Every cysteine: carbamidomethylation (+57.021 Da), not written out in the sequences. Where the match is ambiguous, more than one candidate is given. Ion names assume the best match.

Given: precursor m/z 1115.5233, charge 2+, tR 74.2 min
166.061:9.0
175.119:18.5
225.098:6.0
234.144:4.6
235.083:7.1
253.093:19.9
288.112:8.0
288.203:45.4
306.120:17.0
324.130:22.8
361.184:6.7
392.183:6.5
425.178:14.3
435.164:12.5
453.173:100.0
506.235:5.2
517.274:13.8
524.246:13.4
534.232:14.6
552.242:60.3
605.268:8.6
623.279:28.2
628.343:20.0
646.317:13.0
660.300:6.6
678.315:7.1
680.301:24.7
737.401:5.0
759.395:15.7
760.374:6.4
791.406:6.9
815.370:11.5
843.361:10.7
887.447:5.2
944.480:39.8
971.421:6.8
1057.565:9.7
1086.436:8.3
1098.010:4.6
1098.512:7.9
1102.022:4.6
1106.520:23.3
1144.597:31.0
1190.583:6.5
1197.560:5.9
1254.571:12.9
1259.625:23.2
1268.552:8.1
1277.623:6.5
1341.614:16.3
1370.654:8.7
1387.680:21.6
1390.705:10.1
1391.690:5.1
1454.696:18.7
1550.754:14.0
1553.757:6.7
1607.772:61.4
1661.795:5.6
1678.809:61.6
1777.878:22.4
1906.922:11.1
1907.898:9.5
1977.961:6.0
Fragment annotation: {"b_1": 166.061, "y_1": 175.119, "a_2": 225.098, "b_2-H2O": 235.083, "b_2": 253.093, "y_2": 288.203, "b_3-H2O": 306.120, "b_3": 324.130, "a_4": 425.178, "b_4-H2O": 435.164, "b_4": 453.173, "y_4": 517.274, "a_5": 524.246, "b_5-H2O": 534.232, "b_5": 552.242, "b_6-H2O": 605.268, "b_6": 623.279, "y_5": 646.317, "b_7": 680.301, "y_6": 759.395, "a_8": 815.370, "b_8": 843.361, "y_8": 944.480, "b_9": 971.421, "y_9": 1057.565, "precursor-H2O^2+": 1106.520, "y_10": 1144.597, "y_11": 1259.625, "b_12-H2O": 1268.552, "y_12-NH3": 1370.654, "y_12": 1387.680, "y_13": 1550.754, "y_14": 1607.772, "y_15": 1678.809, "y_16": 1777.878, "y_17": 1906.922, "y_18": 1977.961}
Proposed sequence: (fo)-HSAEVAGYQDSIGQLENDLR
Confidence: fairly confident
Mods: formylation on the N-terminus; Elemental formula: C93H144N28O36; Calculated mass: 2229.0298 Da; Protein: Alpha-internexin (INA, Q16352); Species: Homo sapiens; Neutral mass: 2229.032 Da; Stretches of unproven order: G13-Q14, N17-D18

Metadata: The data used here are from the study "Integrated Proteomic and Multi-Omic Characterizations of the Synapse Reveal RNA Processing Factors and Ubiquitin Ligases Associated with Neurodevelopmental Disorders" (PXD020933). Species listed for the study: Homo sapiens and Mus musculus. The study maps the composition of the excitatory synapse by proteomics of postsynaptic density (PSD) preparations from human iPSC-derived induced neurons and third-trimester fetal human cortex. It also maps the interactors of the neurodevelopmental disorder proteins CUL3 and DDX3X by immunoprecipitation from adult mouse cortex, with IgG as control. Experimental condition: strain: hiPSC-derived induced neurons; material: induced neurons; time: 3 weeks; extract: postsynaptic density fraction. The protein sample was treated with trypsin for digestion. Acquired on Q Exactive with HCD.